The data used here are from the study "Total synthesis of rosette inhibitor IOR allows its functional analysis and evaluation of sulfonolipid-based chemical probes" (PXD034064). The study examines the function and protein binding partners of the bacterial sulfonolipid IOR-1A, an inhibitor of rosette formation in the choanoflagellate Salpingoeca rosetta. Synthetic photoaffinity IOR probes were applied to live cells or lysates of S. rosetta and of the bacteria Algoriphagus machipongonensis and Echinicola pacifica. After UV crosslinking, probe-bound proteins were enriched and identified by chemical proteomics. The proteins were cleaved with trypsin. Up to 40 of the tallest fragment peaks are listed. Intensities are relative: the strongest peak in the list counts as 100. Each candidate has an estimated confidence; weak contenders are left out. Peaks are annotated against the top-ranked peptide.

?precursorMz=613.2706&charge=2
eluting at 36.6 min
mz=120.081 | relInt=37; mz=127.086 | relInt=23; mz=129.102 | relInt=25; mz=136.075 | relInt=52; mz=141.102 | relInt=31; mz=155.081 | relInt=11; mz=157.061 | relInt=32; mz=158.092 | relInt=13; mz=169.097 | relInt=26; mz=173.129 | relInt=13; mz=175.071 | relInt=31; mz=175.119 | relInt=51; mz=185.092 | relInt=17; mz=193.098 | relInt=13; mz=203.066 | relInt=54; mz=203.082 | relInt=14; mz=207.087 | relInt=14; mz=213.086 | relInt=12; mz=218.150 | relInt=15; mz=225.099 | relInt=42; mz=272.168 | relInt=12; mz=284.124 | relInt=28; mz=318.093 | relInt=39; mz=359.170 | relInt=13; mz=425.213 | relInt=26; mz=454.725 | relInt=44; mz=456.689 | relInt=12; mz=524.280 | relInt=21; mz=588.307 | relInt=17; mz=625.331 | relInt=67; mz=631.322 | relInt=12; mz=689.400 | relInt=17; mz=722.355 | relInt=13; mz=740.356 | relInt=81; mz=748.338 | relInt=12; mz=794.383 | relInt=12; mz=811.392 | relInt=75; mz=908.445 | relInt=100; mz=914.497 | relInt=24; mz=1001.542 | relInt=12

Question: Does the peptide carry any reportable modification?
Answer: No.

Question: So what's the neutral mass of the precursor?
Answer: It is 1224.527 Da, since (m/z − 1.00728) × 2 gives that value.

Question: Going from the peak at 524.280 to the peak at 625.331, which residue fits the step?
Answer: The interval measures 101.051 and matches threonine (T), residue mass 101.048.

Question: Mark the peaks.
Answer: y1 175.12 | y3 425.21 | y4 524.28 | y5 625.33 | y6 740.36 | y7 811.39 | y8 908.45 | y8(2+) 454.73 | b2 203.07 | b3 318.09 | y1-NH3 158.09 | a2 175.07 | int PA-CO 141.10 | int PA 169.10 | int DP-CO 185.09 | int DP 213.09 | int DPA 284.12 | imm(Y) 136.08

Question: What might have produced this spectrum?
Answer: SDDPADTVSYR 0.99

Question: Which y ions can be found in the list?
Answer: y1, y3, y4, y5, y6, y7 and y8.

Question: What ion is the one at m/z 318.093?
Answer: m/z 318.093 is assigned as b3, that is, the first 3 residues (SDD), charge 1+.